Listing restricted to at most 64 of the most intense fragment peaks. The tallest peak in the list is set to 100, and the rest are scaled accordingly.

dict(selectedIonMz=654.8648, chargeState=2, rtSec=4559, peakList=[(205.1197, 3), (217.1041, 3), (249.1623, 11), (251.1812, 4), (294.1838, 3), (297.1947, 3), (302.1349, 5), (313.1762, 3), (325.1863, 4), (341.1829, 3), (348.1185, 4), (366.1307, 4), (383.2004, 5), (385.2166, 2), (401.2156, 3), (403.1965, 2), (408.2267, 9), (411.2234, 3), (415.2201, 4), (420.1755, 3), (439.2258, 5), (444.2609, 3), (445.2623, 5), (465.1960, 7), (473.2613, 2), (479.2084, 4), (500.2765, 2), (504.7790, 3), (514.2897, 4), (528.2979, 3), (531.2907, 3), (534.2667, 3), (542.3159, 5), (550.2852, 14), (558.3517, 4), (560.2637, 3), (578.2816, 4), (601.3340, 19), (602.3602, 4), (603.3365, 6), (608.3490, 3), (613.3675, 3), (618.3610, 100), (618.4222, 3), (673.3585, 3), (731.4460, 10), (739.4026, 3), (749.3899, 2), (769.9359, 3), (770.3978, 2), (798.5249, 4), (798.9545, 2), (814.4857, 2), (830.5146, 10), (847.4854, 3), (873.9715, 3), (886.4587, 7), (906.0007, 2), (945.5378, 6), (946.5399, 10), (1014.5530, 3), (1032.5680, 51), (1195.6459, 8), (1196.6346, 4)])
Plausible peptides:
* LYSDVIPLNFK (0.99)
Molecular formula: C63H97N13O17 | Calculated mass: 1307.7125 Da | Mass error: +1.9 ppm | Backbone bonds with an ion: 8 of 10 | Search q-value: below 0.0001
Fragment annotation: 294.18 y2 | 408.23 y3 | 618.36 y5 | 731.45 y6 | 830.51 y7 | 945.54 y8 | 1032.57 y9 | 1195.65 y10 | 479.21 b4 | 578.28 b5 | 601.33 y5-NH3 | 1014.55 y9-H2O | 560.26 b5-H2O | 673.36 b6-H2O | 770.40 b7-H2O | 249.16 a2 | 550.29 a5 | 302.13 int SDV | 325.19 int PLN | 348.12 int YSD-H2O | 366.13 int YSD | 415.22 int SDVI | 465.20 int YSDV

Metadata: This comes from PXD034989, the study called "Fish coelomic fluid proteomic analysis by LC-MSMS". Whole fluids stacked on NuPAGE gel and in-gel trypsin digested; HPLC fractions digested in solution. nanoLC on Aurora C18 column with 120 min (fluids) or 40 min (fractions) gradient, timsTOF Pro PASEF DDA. Proteins were digested with trypsin. Source instrument: timsTOF Pro.